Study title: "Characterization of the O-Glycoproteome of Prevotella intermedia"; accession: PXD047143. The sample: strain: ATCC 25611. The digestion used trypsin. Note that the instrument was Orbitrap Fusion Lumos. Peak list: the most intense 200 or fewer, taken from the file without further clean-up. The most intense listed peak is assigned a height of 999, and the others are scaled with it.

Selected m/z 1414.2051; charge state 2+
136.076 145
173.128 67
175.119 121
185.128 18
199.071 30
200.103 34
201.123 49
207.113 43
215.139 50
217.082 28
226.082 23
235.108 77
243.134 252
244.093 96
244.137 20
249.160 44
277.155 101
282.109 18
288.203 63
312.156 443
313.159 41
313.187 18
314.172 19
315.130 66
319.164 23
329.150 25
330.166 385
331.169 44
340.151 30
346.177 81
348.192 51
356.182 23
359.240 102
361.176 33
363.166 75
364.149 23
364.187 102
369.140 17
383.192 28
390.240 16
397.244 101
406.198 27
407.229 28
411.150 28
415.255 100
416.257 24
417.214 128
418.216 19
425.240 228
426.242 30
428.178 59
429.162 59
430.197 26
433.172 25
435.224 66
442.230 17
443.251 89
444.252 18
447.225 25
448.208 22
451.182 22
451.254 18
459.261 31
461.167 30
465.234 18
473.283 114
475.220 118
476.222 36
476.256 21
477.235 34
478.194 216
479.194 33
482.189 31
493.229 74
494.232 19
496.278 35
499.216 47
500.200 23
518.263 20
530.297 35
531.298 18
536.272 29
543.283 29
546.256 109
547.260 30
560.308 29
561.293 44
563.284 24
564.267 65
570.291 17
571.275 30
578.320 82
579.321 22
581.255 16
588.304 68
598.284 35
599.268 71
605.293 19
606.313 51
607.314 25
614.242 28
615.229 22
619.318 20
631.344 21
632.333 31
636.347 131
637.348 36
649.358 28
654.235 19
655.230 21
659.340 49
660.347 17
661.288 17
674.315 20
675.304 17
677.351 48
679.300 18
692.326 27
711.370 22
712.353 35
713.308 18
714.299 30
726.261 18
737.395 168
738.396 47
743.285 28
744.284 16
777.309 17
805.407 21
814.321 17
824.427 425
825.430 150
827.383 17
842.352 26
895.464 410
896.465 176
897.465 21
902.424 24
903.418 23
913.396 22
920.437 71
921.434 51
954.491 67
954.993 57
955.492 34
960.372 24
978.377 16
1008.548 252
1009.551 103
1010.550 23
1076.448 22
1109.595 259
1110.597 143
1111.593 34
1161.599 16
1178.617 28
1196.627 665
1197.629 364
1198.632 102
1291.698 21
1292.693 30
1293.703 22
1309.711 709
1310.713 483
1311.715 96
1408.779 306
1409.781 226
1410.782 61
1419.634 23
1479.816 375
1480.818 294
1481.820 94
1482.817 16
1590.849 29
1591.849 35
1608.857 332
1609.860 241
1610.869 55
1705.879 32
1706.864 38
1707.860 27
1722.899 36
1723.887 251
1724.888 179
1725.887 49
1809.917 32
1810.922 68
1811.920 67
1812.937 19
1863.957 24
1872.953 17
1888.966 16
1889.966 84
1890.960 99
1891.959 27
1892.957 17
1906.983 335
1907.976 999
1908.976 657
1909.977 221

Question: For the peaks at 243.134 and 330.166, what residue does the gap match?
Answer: Observed difference: 87.032. Matching residue: serine (S). Residue mass: 87.032.

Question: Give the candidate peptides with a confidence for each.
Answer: LESIYAQDPSN(+0.98)EAVLSTLASTYNALR
Probability: 0.98
Also possible: none

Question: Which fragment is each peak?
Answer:
1907.976 → y18
1309.711 → y12
1196.627 → y11
1908.976 → y18 isotope
1310.713 → y12 isotope
312.156 → b3-H2O
824.427 → y7
895.464 → y8
330.166 → b3
1479.816 → y14
1197.629 → y11 isotope
1608.857 → y15
1408.779 → y13
1480.818 → y14 isotope
1109.595 → y10
243.134 → b2
1008.548 → y9
1723.887 → y16
1609.860 → y15 isotope
425.240 → b4-H2O
1409.781 → y13 isotope
1909.977 → y18 2nd isotope
478.194 → internal YAQD
1724.888 → y16 isotope
896.465 → y8 isotope
737.395 → y6
825.430 → y7 isotope
136.076 → imm Y
1110.597 → y10 isotope
636.347 → y5
175.119 → y1
473.283 → y4
1009.551 → y9 isotope
364.187 → internal SIY
1198.632 → y11 2nd isotope
359.240 → y3
277.155 → internal IY
415.255 → a4
1890.960 → y18-H2O isotope
244.093 → internal QD
1311.715 → y12 2nd isotope
1481.820 → y14 2nd isotope
443.251 → b4
1889.966 → y18-H2O
578.320 → a5
346.177 → internal SIY-H2O
235.108 → internal YA
363.166 → internal YAQ
493.229 → internal ESIY
920.437 → b8
599.268 → internal PSN(+0.98)EAV
588.304 → b5-H2O
1810.922 → y17
173.128 → internal SI-CO
1811.920 → y17 isotope
954.491 → y18 2+
315.130 → internal AQD
435.224 → internal SIYA
288.203 → y2
1410.782 → y13 2nd isotope
428.178 → internal QDPS
429.162 → internal PSN(+0.98)E
954.993 → y18 2+ isotope
1610.869 → y15 2nd isotope
921.434 → b8 isotope
348.192 → internal IYA
606.313 → b5
215.139 → a2
659.340 → b6-H2O
1725.887 → y16 2nd isotope
201.123 → internal SI
677.351 → b6
738.396 → y6 isotope
331.169 → b3 isotope
249.160 → internal IY-CO
207.113 → internal YA-CO
313.159 → b3-H2O isotope
1706.864 → y16-NH3
637.348 → y5 isotope
1591.849 → y15-H2O isotope
1111.593 → y10 2nd isotope
955.492 → y18 2+ 2nd isotope
200.103 → internal AQ
479.194 → internal YAQD isotope
1705.879 → y16-H2O
199.071 → internal ES-H2O
1292.693 → y12-NH3
426.242 → b4-H2O isotope
1590.849 → y15-H2O
1178.617 → y11-H2O
217.082 → internal ES
649.358 → a6
1707.860 → y16-NH3 isotope
1891.959 → y18-H2O 2nd isotope
607.314 → b5 isotope
416.257 → a4 isotope
902.424 → b8-H2O
500.200 → internal PSN(+0.98)EA
1010.550 → y9 2nd isotope
1419.634 → b13
1293.703 → y12-NH3 isotope
579.321 → a5 isotope
805.407 → b7
1291.698 → y12-H2O
897.465 → y8 2nd isotope
619.318 → y5-NH3
244.137 → b2 isotope
1812.937 → y17 2nd isotope
494.232 → internal ESIY isotope
444.252 → b4 isotope
185.128 → internal LA
1892.957 → y18-H2O 3rd isotope
660.347 → b6-H2O isotope
1482.817 → y14 3rd isotope

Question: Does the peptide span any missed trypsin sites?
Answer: None present.

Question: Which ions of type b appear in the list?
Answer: b2, b3, b4, b5, b6, b7, b8 and b13.